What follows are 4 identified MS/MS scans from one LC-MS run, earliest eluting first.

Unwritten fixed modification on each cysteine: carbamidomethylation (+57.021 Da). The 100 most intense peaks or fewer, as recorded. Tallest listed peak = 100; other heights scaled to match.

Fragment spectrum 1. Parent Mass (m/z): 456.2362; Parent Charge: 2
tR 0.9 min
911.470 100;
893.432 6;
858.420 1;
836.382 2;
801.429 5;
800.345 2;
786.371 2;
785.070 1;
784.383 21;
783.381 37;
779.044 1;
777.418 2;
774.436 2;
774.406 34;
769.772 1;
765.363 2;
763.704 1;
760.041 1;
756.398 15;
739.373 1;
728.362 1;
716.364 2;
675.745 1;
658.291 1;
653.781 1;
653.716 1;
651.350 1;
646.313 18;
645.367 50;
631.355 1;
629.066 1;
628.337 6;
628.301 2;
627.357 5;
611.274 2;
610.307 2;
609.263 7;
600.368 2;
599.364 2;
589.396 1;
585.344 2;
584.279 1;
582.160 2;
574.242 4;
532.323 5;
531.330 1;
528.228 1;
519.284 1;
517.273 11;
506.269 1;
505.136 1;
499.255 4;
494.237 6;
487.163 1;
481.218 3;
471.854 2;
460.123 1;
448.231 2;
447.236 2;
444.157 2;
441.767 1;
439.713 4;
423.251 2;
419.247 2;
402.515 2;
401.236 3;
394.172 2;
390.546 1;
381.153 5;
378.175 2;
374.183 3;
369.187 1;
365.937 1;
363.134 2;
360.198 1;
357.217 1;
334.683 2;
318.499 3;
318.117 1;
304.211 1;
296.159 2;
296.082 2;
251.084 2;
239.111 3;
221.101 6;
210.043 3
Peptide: HENLDRK
Conf.: 0.99
Lower-ranked matches: n/a
Marked peaks:
| m/z | ion |
|---|---|
| 911.470 | prec |
| 645.367 | y5 |
| 774.406 | y6 |
| 756.398 | y6-H2O |
| 609.263 | b5 |
| 494.237 | b4 |
| 628.337 | y5-NH3 |
| 381.153 | b3 |
| 627.357 | y5-H2O |
| 239.111 | a2 |
| 374.183 | b6-H2O^2 |
| 447.236 | prec-H2O^2 |
| 765.363 | b6 |
| 531.330 | y4 |

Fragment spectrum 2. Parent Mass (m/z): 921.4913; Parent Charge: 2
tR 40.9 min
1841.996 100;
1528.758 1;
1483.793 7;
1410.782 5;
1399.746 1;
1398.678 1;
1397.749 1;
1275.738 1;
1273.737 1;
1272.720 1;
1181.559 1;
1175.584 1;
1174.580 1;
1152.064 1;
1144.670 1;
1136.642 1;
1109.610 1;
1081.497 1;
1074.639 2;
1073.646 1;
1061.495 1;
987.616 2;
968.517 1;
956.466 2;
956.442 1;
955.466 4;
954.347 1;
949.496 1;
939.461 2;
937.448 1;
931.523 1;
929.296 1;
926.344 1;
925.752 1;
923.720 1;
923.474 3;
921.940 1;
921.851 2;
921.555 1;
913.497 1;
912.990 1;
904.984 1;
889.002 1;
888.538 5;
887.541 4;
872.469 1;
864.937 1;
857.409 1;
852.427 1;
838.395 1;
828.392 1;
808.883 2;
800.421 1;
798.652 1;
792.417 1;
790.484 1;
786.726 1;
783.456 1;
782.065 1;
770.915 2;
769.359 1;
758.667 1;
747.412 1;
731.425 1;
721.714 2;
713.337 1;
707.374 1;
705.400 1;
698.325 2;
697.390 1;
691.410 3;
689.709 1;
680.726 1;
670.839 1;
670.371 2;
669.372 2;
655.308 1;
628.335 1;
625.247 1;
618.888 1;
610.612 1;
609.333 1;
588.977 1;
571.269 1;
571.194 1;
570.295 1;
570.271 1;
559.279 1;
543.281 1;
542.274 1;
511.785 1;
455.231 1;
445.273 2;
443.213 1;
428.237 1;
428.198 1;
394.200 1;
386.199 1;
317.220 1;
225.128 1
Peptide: TLSMHQASVPVFVQGLK
Conf.: 0.90
Lower-ranked matches: n/a
Marked peaks:
| m/z | ion |
|---|---|
| 1841.996 | prec |
| 887.541 | y8 |
| 955.466 | b9 |
| 691.410 | y6 |
| 956.466 | b9 iso1 |
| 445.273 | y4 |
| 698.325 | b6 |
| 770.915 | y14^2 |
| 838.395 | b8-H2O |
| 1073.646 | y10 |
| 1144.670 | y11 |
| 790.484 | y7 |
| 705.400 | y13^2 |
| 317.220 | y3 |
| 570.271 | b5 |
| 1397.749 | b13 |
| 1272.720 | y12 |
| 912.990 | prec-NH3^2 |
| 913.497 | prec-NH3^2 iso1 |
| 937.448 | b9-H2O |
| 542.274 | a5 |
| 769.359 | b7 |
Likely also present: IMDPLVIGEEHYTVAR, charge 2, m/z 921.98; its peaks: b5 570.295, y5 609.333, y9 1061.495, y10 1174.580, y13 1483.793

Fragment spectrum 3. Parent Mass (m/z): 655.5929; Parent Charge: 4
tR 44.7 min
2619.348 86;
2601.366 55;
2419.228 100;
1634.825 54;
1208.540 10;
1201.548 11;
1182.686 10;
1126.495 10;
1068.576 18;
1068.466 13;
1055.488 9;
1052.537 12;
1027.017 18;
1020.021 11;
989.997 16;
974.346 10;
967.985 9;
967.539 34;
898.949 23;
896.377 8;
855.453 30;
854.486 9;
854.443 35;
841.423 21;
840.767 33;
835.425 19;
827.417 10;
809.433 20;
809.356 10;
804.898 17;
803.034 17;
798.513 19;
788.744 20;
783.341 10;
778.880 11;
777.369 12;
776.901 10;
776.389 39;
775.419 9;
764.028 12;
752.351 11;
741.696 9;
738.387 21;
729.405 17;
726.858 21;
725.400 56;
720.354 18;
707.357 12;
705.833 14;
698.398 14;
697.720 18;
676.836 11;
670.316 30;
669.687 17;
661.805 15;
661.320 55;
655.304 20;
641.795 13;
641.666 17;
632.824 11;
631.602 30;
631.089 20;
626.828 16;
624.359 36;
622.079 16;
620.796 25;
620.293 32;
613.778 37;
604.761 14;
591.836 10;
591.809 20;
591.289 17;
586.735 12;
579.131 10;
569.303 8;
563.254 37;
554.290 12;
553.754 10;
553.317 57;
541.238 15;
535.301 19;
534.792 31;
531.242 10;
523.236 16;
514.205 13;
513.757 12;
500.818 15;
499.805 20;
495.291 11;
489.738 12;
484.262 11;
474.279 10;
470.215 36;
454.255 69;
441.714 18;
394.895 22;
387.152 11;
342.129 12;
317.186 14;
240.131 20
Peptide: VTGSDAHDRVDATIITLETAVHAAR
Conf.: 0.99
Lower-ranked matches: n/a
Marked peaks:
| m/z | ion |
|---|---|
| 2419.228 | y23 |
| 2619.348 | prec |
| 454.255 | y4 |
| 553.317 | y5 |
| 725.400 | y7 |
| 1634.825 | b16-H2O |
| 776.389 | b15^2 |
| 470.215 | b9^2 |
| 624.359 | y6 |
| 854.443 | y8 |
| 967.539 | y9 |
| 840.767 | y24^3 |
| 534.792 | y10^2 |
| 855.453 | y8 iso1 |
| 240.131 | b3-H2O |
| 1068.576 | y10 |
| 989.997 | b19-NH3^2 |
| 317.186 | y3 |
| 698.398 | y13^2 |
| 484.262 | y9^2 |
| 783.341 | b8 |
| 531.242 | b6 |

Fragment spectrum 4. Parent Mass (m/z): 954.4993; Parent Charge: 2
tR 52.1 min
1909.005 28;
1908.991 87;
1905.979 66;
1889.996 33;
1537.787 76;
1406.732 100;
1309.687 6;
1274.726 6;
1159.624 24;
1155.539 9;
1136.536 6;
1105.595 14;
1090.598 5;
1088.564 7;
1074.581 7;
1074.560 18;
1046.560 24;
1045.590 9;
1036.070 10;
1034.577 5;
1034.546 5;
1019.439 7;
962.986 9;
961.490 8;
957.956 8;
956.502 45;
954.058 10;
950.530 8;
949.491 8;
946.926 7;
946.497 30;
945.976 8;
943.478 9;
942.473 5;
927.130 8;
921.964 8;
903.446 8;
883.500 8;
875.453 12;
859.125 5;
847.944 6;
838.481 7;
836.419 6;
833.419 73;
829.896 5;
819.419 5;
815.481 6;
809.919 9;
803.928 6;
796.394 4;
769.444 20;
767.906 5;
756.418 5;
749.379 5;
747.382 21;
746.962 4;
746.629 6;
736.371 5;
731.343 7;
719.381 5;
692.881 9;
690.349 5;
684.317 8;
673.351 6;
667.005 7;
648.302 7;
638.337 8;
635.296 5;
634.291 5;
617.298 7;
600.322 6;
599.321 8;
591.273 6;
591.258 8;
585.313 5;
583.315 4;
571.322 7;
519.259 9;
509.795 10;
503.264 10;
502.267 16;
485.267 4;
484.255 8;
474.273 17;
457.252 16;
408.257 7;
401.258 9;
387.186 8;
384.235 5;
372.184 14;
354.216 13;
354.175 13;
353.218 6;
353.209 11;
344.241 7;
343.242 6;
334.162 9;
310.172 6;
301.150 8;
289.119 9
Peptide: GLTVMPGFATPTEAFAAVK
Conf.: 0.90
Lower-ranked matches: n/a
Marked peaks:
| m/z | ion |
|---|---|
| 1406.732 | y14 |
| 1537.787 | y15 |
| 474.273 | a5 |
| 502.267 | b5 |
| 1105.595 | y11 |
| 809.919 | y16-H2O^2 |
| 945.976 | prec-NH3^2 |
| 599.321 | b6 |
| 484.255 | b5-H2O |
| 638.337 | b7-H2O |
| 617.298 | PTEAFA internal |
| 1088.564 | y11-NH3 |
| 353.218 | b4-H2O |
| 600.322 | b6 iso1 |
| 1309.687 | y13 |
| 819.419 | y8-NH3 |
| 1034.546 | y10 |
Likely also present: GGVSAFDLNVLPM[Oxidation]AITER, charge 2, m/z 953.49; its peaks: b4 301.150, b6 519.259, y6 736.371, y7 833.419, y8 946.497

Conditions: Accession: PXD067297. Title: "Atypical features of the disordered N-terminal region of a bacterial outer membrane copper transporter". Biological source: Caulobacter vibrioides NA1000. Enzyme used for proteolysis: trypsin. Instrument of acquisition: timsTOF Pro.